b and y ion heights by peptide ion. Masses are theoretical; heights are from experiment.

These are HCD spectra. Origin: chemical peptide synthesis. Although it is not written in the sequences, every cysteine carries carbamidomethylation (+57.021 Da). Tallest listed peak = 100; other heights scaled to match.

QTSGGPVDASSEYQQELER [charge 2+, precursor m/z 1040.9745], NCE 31
175.119 27 y(1)
230.114 22 b(2)
304.162 18 y(2)
317.146 4 b(3)
374.167 3 b(4)
417.246 22 y(3)
431.188 10 b(5)
546.288 21 y(4)
627.310 5 b(7)
674.347 26 y(5)
742.337 4 b(8)
802.405 30 y(6)
825.884 14 y(14)²⁺
854.395 5 y(15)²⁺
882.905 2 y(16)²⁺
926.421 3 y(17)²⁺
965.469 49 y(7)
976.945 4 y(18)²⁺
1094.511 21 y(8)
1181.543 52 y(9)
1268.575 91 y(10)
1339.612 81 y(11)
1454.639 100 y(12)
1553.708 10 y(13)
1650.761 31 y(14)
1707.782 13 y(15)
1764.803 13 y(16)
1851.836 13 y(17)

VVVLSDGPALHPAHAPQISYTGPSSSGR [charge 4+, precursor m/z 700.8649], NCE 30
175.119 18 y(1)
199.144 100 b(2)
295.648 11 y(6)²⁺
298.213 43 b(3)
406.204 6 y(4)
493.237 10 y(5)
590.289 30 y(6)
647.311 47 y(7)
668.828 35 y(13)²⁺
730.035 12 y(22)³⁺
748.358 56 y(8)
768.377 9 y(23)³⁺
797.388 30 y(24)³⁺
835.082 20 y(25)³⁺
856.921 14 y(17)²⁺
868.105 25 y(26)³⁺
911.422 23 y(9)
925.451 20 y(18)²⁺
998.454 39 y(10)
1094.548 9 y(22)²⁺
1111.538 16 y(11)
1195.578 16 y(24)²⁺

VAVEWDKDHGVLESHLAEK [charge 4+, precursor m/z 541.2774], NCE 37
147.113 42 y(1)
171.113 100 b(2)
270.181 10 b(3)
276.155 15 y(2)
299.171 5 y(5)²⁺
342.687 10 y(6)²⁺
347.193 36 y(3)
407.209 3 y(7)²⁺
460.277 19 y(4)
463.751 4 y(8)²⁺
513.285 5 y(9)²⁺
541.796 14 y(10)²⁺
588.629 10 y(15)³⁺
597.336 10 y(5)
610.325 17 y(11)²⁺
667.839 5 y(12)²⁺
684.367 24 y(6)
731.886 12 y(13)²⁺
789.400 12 y(14)²⁺
813.410 26 y(7)
882.439 19 y(15)²⁺
926.494 32 y(8)
946.961 12 y(16)²⁺
1025.563 5 y(9)
1080.511 6 b(9)
1082.584 13 y(10)
1219.643 7 y(11)
1334.670 4 y(12)

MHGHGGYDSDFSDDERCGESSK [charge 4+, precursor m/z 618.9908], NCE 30
147.113 34 y(1)
161.092 4 y(3)²⁺
232.097 13 b(4)²⁺
234.145 24 y(2)
260.608 15 b(5)²⁺
269.107 62 b(2)
289.119 30 b(6)²⁺
321.177 26 y(3)
326.128 6 b(3)
370.650 19 b(7)²⁺
412.190 9 y(7)²⁺
428.164 88 b(8)²⁺
463.187 23 b(4)
471.680 22 b(9)²⁺
472.861 12 y(12)³⁺
476.711 79 y(8)²⁺
507.241 9 y(5)
529.193 75 b(10)²⁺
534.225 32 y(9)²⁺
577.230 30 b(6)
591.738 25 y(10)²⁺
635.254 99 y(11)²⁺
708.788 100 y(12)²⁺
735.619 10 y(20)³⁺
740.293 16 b(7)
766.302 60 y(13)²⁺
781.305 6 y(21)³⁺
809.818 64 y(14)²⁺
855.320 14 b(8)
867.331 37 y(15)²⁺
952.415 11 y(8)
1005.885 9 y(18)²⁺
1057.379 23 b(10)

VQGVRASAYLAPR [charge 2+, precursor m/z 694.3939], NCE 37
175.119 51 y(1)
228.134 42 b(2)
272.172 50 y(2)
285.156 51 b(3)
343.209 25 y(3)
385.219 5 b(8)²⁺
456.293 18 y(4)
466.751 6 b(9)²⁺
502.785 11 y(9)²⁺
523.293 4 b(10)²⁺
540.325 17 b(5)
580.830 14 y(11)²⁺
619.356 17 y(5)
644.860 12 y(12)²⁺
690.393 31 y(6)
769.432 38 b(8)
777.425 60 y(7)
848.462 91 y(8)
932.495 77 b(9)
1045.579 63 b(10)
1116.616 100 b(11)
1213.669 7 b(12)

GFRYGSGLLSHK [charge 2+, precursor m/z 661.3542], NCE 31
147.113 42 y(1)
205.097 7 b(2)
284.172 46 y(2)
361.198 8 b(3)
371.204 33 y(3)
419.714 5 b(8)²⁺
484.288 12 y(4)
519.772 7 b(10)²⁺
588.301 38 b(11)²⁺
725.337 7 b(7)
798.447 7 y(8)
838.421 35 b(8)
951.505 50 b(9)
961.510 12 y(9)
1038.537 100 b(10)
1175.596 19 b(11)

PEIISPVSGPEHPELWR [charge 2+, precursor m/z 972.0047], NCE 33
175.119 9 y(1)
227.103 100 b(2)
340.187 94 b(3)
361.198 5 y(2)
453.271 14 b(4)
474.282 8 y(3)
540.303 16 b(5)
560.780 3 y(9)²⁺
603.325 2 y(4)
604.296 7 y(10)²⁺
637.356 3 b(6)
653.831 1 y(11)²⁺
700.378 40 y(5)
702.357 18 y(12)²⁺
736.424 2 b(7)
745.873 14 y(13)²⁺
802.415 4 y(14)²⁺
823.456 1 b(8)
837.437 19 y(6)
858.957 3 y(15)²⁺
880.477 1 b(9)
1063.532 15 y(8)
1120.553 21 y(9)
1207.585 26 y(10)
1243.632 5 b(12)
1306.654 7 y(11)
1403.707 63 y(12)
1490.739 33 y(13)
1603.823 7 y(14)